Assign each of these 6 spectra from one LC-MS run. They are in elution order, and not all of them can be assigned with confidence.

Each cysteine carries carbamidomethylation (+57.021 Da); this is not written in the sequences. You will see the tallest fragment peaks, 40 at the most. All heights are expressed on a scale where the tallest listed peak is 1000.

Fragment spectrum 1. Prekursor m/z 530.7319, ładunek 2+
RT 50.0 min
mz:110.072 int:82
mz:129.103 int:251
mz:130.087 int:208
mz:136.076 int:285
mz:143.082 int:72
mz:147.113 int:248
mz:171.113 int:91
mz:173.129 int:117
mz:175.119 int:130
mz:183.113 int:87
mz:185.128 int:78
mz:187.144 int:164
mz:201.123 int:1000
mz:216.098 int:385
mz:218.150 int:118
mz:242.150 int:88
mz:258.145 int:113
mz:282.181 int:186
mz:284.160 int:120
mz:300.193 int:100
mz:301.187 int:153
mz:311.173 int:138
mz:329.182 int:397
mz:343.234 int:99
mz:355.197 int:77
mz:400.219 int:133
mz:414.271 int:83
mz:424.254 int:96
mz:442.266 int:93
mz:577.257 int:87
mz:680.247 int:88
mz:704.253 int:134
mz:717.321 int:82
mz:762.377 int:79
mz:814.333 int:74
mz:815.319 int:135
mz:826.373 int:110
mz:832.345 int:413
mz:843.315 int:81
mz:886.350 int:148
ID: DIDENAYAK with a sodium ion in place of a proton (+21.982 Da); the site is not settled, probability 90%
Peak assignments:
mz:110.072 int:82 = unassigned
mz:129.103 int:251 = y1-H2O
mz:130.087 int:208 = y1-NH3
mz:136.076 int:285 = immonium Y
mz:143.082 int:72 = unassigned
mz:147.113 int:248 = y1
mz:171.113 int:91 = unassigned
mz:173.129 int:117 = unassigned
mz:175.119 int:130 = unassigned
mz:183.113 int:87 = unassigned
mz:185.128 int:78 = unassigned
mz:187.144 int:164 = unassigned
mz:201.123 int:1000 = a2
mz:216.098 int:385 = unassigned
mz:218.150 int:118 = y2
mz:242.150 int:88 = unassigned
mz:258.145 int:113 = unassigned
mz:282.181 int:186 = unassigned
mz:284.160 int:120 = unassigned
mz:300.193 int:100 = unassigned
mz:301.187 int:153 = unassigned
mz:311.173 int:138 = unassigned
mz:329.182 int:397 = unassigned
mz:343.234 int:99 = unassigned
mz:355.197 int:77 = unassigned
mz:400.219 int:133 = unassigned
mz:414.271 int:83 = unassigned
mz:424.254 int:96 = unassigned
mz:442.266 int:93 = unassigned
mz:577.257 int:87 = unassigned
mz:680.247 int:88 = b6
mz:704.253 int:134 = unassigned
mz:717.321 int:82 = y6
mz:762.377 int:79 = unassigned
mz:814.333 int:74 = y7-H2O
mz:815.319 int:135 = y7-NH3
mz:826.373 int:110 = unassigned
mz:832.345 int:413 = y7
mz:843.315 int:81 = b7
mz:886.350 int:148 = unassigned

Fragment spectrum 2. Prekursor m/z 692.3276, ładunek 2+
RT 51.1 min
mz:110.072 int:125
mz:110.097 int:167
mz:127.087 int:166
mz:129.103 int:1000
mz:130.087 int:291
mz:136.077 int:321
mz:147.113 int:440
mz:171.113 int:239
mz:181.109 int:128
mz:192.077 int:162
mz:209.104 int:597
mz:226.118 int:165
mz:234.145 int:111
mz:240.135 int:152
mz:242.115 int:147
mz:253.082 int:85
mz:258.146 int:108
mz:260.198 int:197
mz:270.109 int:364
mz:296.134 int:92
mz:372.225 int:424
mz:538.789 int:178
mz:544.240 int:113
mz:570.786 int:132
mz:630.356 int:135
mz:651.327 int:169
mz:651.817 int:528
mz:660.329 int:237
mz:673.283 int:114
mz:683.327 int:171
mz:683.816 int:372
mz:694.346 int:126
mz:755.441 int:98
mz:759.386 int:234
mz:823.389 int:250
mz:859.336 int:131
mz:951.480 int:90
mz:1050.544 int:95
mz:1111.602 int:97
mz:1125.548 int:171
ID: (+26)-QDYKEGEM(ox)TLK, probability 80%
Peak assignments:
mz:110.072 int:125 = unassigned
mz:110.097 int:167 = unassigned
mz:127.087 int:166 = a1
mz:129.103 int:1000 = y1-H2O
mz:130.087 int:291 = y1-NH3
mz:136.077 int:321 = immonium Y
mz:147.113 int:440 = y1
mz:171.113 int:239 = unassigned
mz:181.109 int:128 = unassigned
mz:192.077 int:162 = unassigned
mz:209.104 int:597 = unassigned
mz:226.118 int:165 = unassigned
mz:234.145 int:111 = unassigned
mz:240.135 int:152 = unassigned
mz:242.115 int:147 = a2
mz:253.082 int:85 = b2-NH3
mz:258.146 int:108 = unassigned
mz:260.198 int:197 = y2
mz:270.109 int:364 = b2
mz:296.134 int:92 = unassigned
mz:372.225 int:424 = unassigned
mz:538.789 int:178 = unassigned
mz:544.240 int:113 = b4-NH3
mz:570.786 int:132 = unassigned
mz:630.356 int:135 = unassigned
mz:651.327 int:169 = unassigned
mz:651.817 int:528 = unassigned
mz:660.329 int:237 = prec-CH4SO 2+
mz:673.283 int:114 = b5-NH3
mz:683.327 int:171 = prec-H2O 2+
mz:683.816 int:372 = prec-NH3 2+
mz:694.346 int:126 = y6
mz:755.441 int:98 = unassigned
mz:759.386 int:234 = y7-CH4SO
mz:823.389 int:250 = y7
mz:859.336 int:131 = unassigned
mz:951.480 int:90 = y8
mz:1050.544 int:95 = y9-CH4SO
mz:1111.602 int:97 = unassigned
mz:1125.548 int:171 = unassigned

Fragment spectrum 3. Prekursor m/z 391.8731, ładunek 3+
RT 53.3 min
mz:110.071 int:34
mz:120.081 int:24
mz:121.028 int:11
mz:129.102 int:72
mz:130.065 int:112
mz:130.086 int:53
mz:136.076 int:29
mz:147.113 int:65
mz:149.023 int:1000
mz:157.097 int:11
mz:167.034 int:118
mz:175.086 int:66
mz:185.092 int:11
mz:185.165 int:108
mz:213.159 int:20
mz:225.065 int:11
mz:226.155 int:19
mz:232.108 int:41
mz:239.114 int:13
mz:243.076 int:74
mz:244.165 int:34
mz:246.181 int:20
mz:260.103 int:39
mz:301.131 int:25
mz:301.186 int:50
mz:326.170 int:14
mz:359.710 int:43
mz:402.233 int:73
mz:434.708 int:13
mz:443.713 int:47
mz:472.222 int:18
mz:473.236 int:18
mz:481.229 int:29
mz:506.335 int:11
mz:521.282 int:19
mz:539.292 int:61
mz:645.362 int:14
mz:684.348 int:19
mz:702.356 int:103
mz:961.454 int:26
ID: IVGW(ox)YHTGPK, probability 75%
Peak assignments:
mz:110.071 int:34 = immonium H
mz:120.081 int:24 = unassigned
mz:121.028 int:11 = unassigned
mz:129.102 int:72 = y1-H2O
mz:130.065 int:112 = unassigned
mz:130.086 int:53 = y1-NH3
mz:136.076 int:29 = immonium Y
mz:147.113 int:65 = y1
mz:149.023 int:1000 = unassigned
mz:157.097 int:11 = unassigned
mz:167.034 int:118 = unassigned
mz:175.086 int:66 = unassigned
mz:185.092 int:11 = unassigned
mz:185.165 int:108 = a2
mz:213.159 int:20 = b2
mz:225.065 int:11 = unassigned
mz:226.155 int:19 = y2-H2O
mz:232.108 int:41 = unassigned
mz:239.114 int:13 = unassigned
mz:243.076 int:74 = unassigned
mz:244.165 int:34 = y2
mz:246.181 int:20 = unassigned
mz:260.103 int:39 = unassigned
mz:301.131 int:25 = unassigned
mz:301.186 int:50 = y3
mz:326.170 int:14 = unassigned
mz:359.710 int:43 = unassigned
mz:402.233 int:73 = y4
mz:434.708 int:13 = unassigned
mz:443.713 int:47 = y7-H2O 2+
mz:472.222 int:18 = y8-H2O 2+
mz:473.236 int:18 = unassigned
mz:481.229 int:29 = y8 2+
mz:506.335 int:11 = unassigned
mz:521.282 int:19 = y5-H2O
mz:539.292 int:61 = y5
mz:645.362 int:14 = unassigned
mz:684.348 int:19 = y6-H2O
mz:702.356 int:103 = y6
mz:961.454 int:26 = y8

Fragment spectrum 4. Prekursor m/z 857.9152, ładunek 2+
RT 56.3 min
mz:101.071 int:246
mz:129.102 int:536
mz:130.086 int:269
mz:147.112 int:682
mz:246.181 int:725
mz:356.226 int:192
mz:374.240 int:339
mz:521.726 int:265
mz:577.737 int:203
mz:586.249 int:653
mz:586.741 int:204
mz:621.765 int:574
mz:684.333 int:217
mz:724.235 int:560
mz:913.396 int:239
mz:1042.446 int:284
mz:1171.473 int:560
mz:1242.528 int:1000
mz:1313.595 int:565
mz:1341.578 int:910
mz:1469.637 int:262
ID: (ac)-RDIQENDEEAVQVK, probability 50%
Peak assignments:
mz:101.071 int:246 = immonium Q
mz:129.102 int:536 = y1-H2O
mz:130.086 int:269 = y1-NH3
mz:147.112 int:682 = y1
mz:246.181 int:725 = y2
mz:356.226 int:192 = unassigned
mz:374.240 int:339 = y3
mz:521.726 int:265 = b8 2+
mz:577.737 int:203 = b9-NH3 2+
mz:586.249 int:653 = b9 2+
mz:586.741 int:204 = unassigned
mz:621.765 int:574 = b10 2+
mz:684.333 int:217 = b5
mz:724.235 int:560 = unassigned
mz:913.396 int:239 = b7
mz:1042.446 int:284 = b8
mz:1171.473 int:560 = b9
mz:1242.528 int:1000 = b10
mz:1313.595 int:565 = a11
mz:1341.578 int:910 = b11
mz:1469.637 int:262 = b12

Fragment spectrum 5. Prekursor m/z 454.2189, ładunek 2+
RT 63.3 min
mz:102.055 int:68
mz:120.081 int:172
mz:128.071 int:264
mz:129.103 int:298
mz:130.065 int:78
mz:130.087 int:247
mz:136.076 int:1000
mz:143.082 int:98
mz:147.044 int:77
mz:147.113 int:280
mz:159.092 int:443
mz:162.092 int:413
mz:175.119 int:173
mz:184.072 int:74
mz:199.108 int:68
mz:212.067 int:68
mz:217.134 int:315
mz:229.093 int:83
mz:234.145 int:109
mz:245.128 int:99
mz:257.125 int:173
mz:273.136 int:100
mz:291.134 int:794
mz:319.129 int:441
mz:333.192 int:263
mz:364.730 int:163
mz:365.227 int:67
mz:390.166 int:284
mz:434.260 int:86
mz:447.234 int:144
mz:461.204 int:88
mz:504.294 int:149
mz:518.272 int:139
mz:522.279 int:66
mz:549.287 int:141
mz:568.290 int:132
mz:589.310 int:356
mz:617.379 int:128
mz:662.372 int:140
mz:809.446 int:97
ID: (+26)-YEAANWK, probability 85%
Peak assignments:
mz:102.055 int:68 = immonium E
mz:120.081 int:172 = unassigned
mz:128.071 int:264 = unassigned
mz:129.103 int:298 = y1-H2O
mz:130.065 int:78 = unassigned
mz:130.087 int:247 = y1-NH3
mz:136.076 int:1000 = immonium Y
mz:143.082 int:98 = int AA
mz:147.044 int:77 = unassigned
mz:147.113 int:280 = y1
mz:159.092 int:443 = immonium W
mz:162.092 int:413 = a1
mz:175.119 int:173 = unassigned
mz:184.072 int:74 = unassigned
mz:199.108 int:68 = unassigned
mz:212.067 int:68 = unassigned
mz:217.134 int:315 = unassigned
mz:229.093 int:83 = unassigned
mz:234.145 int:109 = unassigned
mz:245.128 int:99 = unassigned
mz:257.125 int:173 = int AAN
mz:273.136 int:100 = unassigned
mz:291.134 int:794 = a2
mz:319.129 int:441 = b2
mz:333.192 int:263 = y2
mz:364.730 int:163 = unassigned
mz:365.227 int:67 = unassigned
mz:390.166 int:284 = b3
mz:434.260 int:86 = unassigned
mz:447.234 int:144 = y3
mz:461.204 int:88 = b4
mz:504.294 int:149 = unassigned
mz:518.272 int:139 = y4
mz:522.279 int:66 = unassigned
mz:549.287 int:141 = unassigned
mz:568.290 int:132 = unassigned
mz:589.310 int:356 = y5
mz:617.379 int:128 = unassigned
mz:662.372 int:140 = unassigned
mz:809.446 int:97 = unassigned

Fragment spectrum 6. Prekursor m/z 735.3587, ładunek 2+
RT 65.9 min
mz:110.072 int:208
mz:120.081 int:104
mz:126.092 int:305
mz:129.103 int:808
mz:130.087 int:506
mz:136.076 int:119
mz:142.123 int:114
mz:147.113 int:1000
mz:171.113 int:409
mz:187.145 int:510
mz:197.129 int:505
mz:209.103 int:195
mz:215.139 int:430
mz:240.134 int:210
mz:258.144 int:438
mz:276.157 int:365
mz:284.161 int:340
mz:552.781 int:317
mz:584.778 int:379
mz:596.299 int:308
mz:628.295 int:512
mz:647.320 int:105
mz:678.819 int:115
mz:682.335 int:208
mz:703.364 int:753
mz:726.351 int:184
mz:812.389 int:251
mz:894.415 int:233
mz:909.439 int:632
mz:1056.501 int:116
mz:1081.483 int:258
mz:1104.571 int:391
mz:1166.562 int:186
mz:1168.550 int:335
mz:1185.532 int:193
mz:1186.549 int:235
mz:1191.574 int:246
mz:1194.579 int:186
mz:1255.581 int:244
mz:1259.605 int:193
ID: ITSPLM(ox)EPSSIEK and a sodium ion in place of a proton (+21.982 Da), position not fixed by the fragments, probability 90%
Peak assignments:
mz:110.072 int:208 = unassigned
mz:120.081 int:104 = unassigned
mz:126.092 int:305 = unassigned
mz:129.103 int:808 = y1-H2O
mz:130.087 int:506 = y1-NH3
mz:136.076 int:119 = unassigned
mz:142.123 int:114 = unassigned
mz:147.113 int:1000 = y1
mz:171.113 int:409 = unassigned
mz:187.145 int:510 = a2
mz:197.129 int:505 = b2-H2O
mz:209.103 int:195 = unassigned
mz:215.139 int:430 = b2
mz:240.134 int:210 = unassigned
mz:258.144 int:438 = y2-H2O
mz:276.157 int:365 = y2
mz:284.161 int:340 = b3-H2O
mz:552.781 int:317 = y10-CH4SO 2+
mz:584.778 int:379 = y10 2+
mz:596.299 int:308 = y11-CH4SO 2+
mz:628.295 int:512 = y11 2+
mz:647.320 int:105 = unassigned
mz:678.819 int:115 = y12 2+
mz:682.335 int:208 = unassigned
mz:703.364 int:753 = prec-CH4SO 2+
mz:726.351 int:184 = prec-H2O 2+
mz:812.389 int:251 = unassigned
mz:894.415 int:233 = y8-CH4SO
mz:909.439 int:632 = unassigned
mz:1056.501 int:116 = unassigned
mz:1081.483 int:258 = b10
mz:1104.571 int:391 = unassigned
mz:1166.562 int:186 = unassigned
mz:1168.550 int:335 = y10
mz:1185.532 int:193 = unassigned
mz:1186.549 int:235 = unassigned
mz:1191.574 int:246 = unassigned
mz:1194.579 int:186 = b11
mz:1255.581 int:244 = y11
mz:1259.605 int:193 = b12-CH4SO

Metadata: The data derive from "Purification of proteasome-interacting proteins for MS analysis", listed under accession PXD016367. The sample was sourced from Homo sapiens. The study screens for proteins that interact with the proteasome in human HCT116 cells. Cells with an endogenous PSMD6-EGFP-3xFLAG knock-in and untagged wild-type cells were formaldehyde cross-linked, and proteasome complexes were affinity-purified with anti-FLAG beads for LC-MS/MS, with wild type as the background control. Formaldehyde cross-linking, lysis with bortezomib, anti-FLAG agarose pull-down, 3xFLAG peptide elution, decrosslinking in LDS buffer, short SDS-PAGE, in-gel trypsin digestion, LC-MS/MS on Q Exactive. Experimental condition: strain: HCT116; material: cells; genotype: PSMD6-EGFP-3xFLAG knock-in (homozygous); treatment: formaldehyde cross-linking 0.2%; extract: anti-FLAG pull-down, FLAG peptide elution. The digestion used trypsin. Mass spectrometer Q Exactive, fragmentation HCD.